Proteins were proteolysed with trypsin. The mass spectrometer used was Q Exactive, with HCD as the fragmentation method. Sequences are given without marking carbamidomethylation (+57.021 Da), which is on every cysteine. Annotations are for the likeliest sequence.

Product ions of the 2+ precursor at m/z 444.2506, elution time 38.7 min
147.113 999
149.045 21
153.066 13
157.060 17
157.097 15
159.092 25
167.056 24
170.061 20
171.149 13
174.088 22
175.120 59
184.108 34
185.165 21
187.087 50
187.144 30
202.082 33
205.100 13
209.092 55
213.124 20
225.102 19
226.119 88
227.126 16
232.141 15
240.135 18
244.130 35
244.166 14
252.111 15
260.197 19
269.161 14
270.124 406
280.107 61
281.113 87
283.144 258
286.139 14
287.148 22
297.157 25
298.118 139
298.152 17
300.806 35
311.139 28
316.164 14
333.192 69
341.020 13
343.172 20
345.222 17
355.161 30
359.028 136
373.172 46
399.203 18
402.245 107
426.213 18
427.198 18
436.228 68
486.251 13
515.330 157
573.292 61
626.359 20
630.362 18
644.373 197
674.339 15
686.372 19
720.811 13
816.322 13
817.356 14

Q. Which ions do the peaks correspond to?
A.
y6 644.373
y5 515.330
y4 402.245
b2-H2O 226.119
y1 175.120
b3 373.172
b2 244.130
b3-H2O 355.161
y6-H2O 626.359
y3 345.222
y2 232.141
b4 486.251

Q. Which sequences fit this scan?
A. DKELGLGR
Conf.: almost certain

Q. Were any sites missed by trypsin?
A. The chain stayed uncut after K2, which makes 1.

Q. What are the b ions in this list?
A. b2, b3 and b4.

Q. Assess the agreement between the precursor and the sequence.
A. With a calculated m/z of 444.2509, the error comes to -0.7 ppm.

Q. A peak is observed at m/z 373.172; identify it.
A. For m/z 373.172, the assignment is b3: the first 3 residues (DKE), charge 1+.